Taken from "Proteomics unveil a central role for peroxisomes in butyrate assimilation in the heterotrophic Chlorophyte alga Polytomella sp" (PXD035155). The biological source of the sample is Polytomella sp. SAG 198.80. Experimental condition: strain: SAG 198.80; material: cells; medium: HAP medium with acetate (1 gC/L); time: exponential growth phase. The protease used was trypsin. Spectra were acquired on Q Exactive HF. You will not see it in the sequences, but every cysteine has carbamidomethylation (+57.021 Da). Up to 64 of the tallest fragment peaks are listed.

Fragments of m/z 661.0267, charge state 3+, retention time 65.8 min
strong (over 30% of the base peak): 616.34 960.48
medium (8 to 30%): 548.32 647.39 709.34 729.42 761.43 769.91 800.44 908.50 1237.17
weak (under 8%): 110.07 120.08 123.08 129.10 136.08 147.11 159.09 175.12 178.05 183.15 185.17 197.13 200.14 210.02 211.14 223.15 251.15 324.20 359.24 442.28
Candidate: HLPSLVNFICAIGAEIAR [0.99]
PTMs: only the fixed ones
Error: -1.6 ppm
Cleavages seen: 10 of 17
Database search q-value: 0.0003
Observed mass: 1980.058 Da
Stretches of unproven order: H1-L2, P3-L5, C10-A11, G13-E15, I16-A17
Peak identities: imm(H) at 110.07 | imm(F) at 120.08 | y1 at 175.12 | int(LP-28) at 183.15 | int(LP) at 211.14 | a2 at 223.15 | b2 at 251.15 | b6(2+) at 324.20 | y3 at 359.24 | b5 at 548.32 | y6 at 616.34 | b6 at 647.39 | y7 at 729.42 | b7 at 761.43 | b8 at 908.50 | y9 at 960.48